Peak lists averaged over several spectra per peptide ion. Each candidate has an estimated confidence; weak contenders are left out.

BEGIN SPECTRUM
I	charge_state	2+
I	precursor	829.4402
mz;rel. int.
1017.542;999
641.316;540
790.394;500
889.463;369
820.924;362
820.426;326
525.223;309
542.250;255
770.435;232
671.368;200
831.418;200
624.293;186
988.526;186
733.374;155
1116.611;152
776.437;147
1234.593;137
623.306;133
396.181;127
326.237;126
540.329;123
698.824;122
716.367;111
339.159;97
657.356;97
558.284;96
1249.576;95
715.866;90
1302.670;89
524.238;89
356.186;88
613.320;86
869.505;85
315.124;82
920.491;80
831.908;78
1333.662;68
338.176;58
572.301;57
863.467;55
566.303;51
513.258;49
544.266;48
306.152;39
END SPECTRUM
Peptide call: QVQGEVPGSPIFIMR - confident
Chemical formula: C74H120N20O21S
Monoisotopic mass: 1656.8658 Da
Share of listed intensity explained: 60%
Order not fixed by the main ion series: Q1-V2, G4-E5, P10-I11, F12-I13, M14-R15
Assignments:
m/z 306.152: y2
m/z 315.124: QGE internal
m/z 338.176: b3-H2O
m/z 339.159: b3-NH3
m/z 356.186: b3
m/z 396.181: b4-NH3
m/z 524.238: b5-H2O
m/z 525.223: b5-NH3
m/z 542.250: b5
m/z 566.303: y4
m/z 613.320: a6
m/z 623.306: b6-H2O
m/z 624.293: b6-NH3
m/z 641.316: b6
m/z 715.866: y13 2+
m/z 716.367: y13 2+ isotope
m/z 776.437: y6
m/z 820.426: parent-H2O 2+
m/z 820.924: parent-H2O 2+ isotope
m/z 863.467: y7
m/z 920.491: y8
m/z 1017.542: y9
m/z 1116.611: y10
m/z 1302.670: y12

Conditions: Organism of origin: Zea mays. For these spectra the fragmentation method was CID.